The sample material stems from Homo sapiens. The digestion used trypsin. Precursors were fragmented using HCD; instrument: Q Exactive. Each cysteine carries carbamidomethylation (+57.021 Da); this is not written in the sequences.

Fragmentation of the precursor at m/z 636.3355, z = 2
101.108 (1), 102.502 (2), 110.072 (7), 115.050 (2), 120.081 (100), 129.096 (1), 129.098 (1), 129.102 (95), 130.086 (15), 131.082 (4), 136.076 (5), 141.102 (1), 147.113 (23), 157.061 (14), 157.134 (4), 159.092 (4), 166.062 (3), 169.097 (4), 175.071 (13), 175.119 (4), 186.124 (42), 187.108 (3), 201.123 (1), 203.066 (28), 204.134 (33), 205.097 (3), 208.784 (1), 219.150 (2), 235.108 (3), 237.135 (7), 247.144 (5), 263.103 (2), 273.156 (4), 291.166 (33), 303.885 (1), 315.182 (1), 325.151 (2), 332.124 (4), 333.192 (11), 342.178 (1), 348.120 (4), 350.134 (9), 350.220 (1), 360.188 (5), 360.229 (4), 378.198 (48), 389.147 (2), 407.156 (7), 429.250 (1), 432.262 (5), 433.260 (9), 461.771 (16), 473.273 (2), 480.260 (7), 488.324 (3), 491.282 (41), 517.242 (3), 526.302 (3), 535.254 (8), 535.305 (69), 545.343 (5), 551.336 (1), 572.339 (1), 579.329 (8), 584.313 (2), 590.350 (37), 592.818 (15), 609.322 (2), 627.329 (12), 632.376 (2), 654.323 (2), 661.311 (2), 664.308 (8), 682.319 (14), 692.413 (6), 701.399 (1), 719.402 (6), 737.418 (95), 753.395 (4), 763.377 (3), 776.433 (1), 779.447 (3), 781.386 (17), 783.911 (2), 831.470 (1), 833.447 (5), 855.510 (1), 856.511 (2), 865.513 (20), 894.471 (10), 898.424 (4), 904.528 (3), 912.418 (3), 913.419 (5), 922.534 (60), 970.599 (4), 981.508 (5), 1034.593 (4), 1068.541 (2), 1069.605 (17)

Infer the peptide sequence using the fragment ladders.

The uncharged mass of the precursor at m/z 636.3355 (2+) is 1270.656 Da.

From a start of water plus a proton (19.018), the y ions read from the C-terminal end:
y1 147.113: +128.095 = K
y2 204.134: +57.021 = G
y3 291.166: +87.032 = S
y4 378.198: +87.032 = S
y5 491.282: +113.084 = L/I
y6 590.350: +99.068 = V
y7 737.418: +147.068 = F
y8 865.513: +128.095 = K
y9 922.534: +57.021 = G
y10 1069.605: +147.071 = F
Last y ion to MH+: 202.06 = a gap that could be A + M, or D + S

b ions in order from the N-terminus, measured from a proton (1.007):
b2 203.066: +202.059 = a gap that could be A + M, or D + S
b3 350.134: +147.068 = F
b4 407.156: +57.022 = G
b5 535.254: +128.098 = K
b6 682.319: +147.065 = F
b7 781.386: +99.067 = V
b8 894.471: +113.085 = L/I
b9 981.508: +87.037 = S
b10 1068.541: +87.033 = S
Delta mass, final b ion to full peptide (MH+ minus water): 185.11 = a gap that could be G + K

So far the sequence reads {202.059}FGKFVLSSGK, with masses in place of the unread parts. L is written for L/I.

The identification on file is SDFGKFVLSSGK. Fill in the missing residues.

Gap 202.059 -> SD (202.059)
Total: 1270.656 Da calculated, 1270.656 Da from the precursor.

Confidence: 99%
Assignments:
m/z 147.113: y(1) +K
m/z 204.134: y(2) +G
m/z 291.166: y(3) +S
m/z 378.198: y(4) +S
m/z 491.282: y(5) +L
m/z 590.350: y(6) +V
m/z 737.418: y(7) +F
m/z 865.513: y(8) +K
m/z 433.260: y(8)++
m/z 922.534: y(9) +G
m/z 461.771: y(9)++
m/z 1069.605: y(10) +F
m/z 535.305: y(10)++
m/z 592.818: y(11)++ +D
m/z 203.066: b(2) +SD
m/z 350.134: b(3) +F
m/z 407.156: b(4) +G
m/z 535.254: b(5) +K
m/z 682.319: b(6) +F
m/z 781.386: b(7) +V
m/z 894.471: b(8) +L
m/z 981.508: b(9) +S
m/z 1068.541: b(10) +S
m/z 129.102: y(1)-H2O
m/z 130.086: y(1)-NH3
m/z 186.124: y(2)-H2O
m/z 187.108: y(2)-NH3
m/z 273.156: y(3)-H2O
m/z 360.188: y(4)-H2O
m/z 473.273: y(5)-H2O
m/z 572.339: y(6)-H2O
m/z 719.402: y(7)-H2O
m/z 904.528: y(9)-H2O
m/z 526.302: y(10)-H2O++
m/z 332.124: b(3)-H2O
m/z 389.147: b(4)-H2O
m/z 517.242: b(5)-H2O
m/z 664.308: b(6)-H2O
m/z 763.377: b(7)-H2O
m/z 175.071: a(2)
m/z 654.323: a(6)
m/z 753.395: a(7)
m/z 627.329: precursor-H2O++
m/z 201.123: internal-LS
m/z 205.097: internal-FG
m/z 219.150: internal-FV-CO
m/z 235.108: internal-DF-CO
m/z 247.144: internal-FV
m/z 263.103: internal-DF
m/z 333.192: internal-FGK
m/z 360.229: internal-FVL
m/z 432.262: internal-GKFV
m/z 480.260: internal-FGKF
m/z 488.324: internal-KFVL
m/z 101.108: Imm-K
m/z 120.081: Imm-F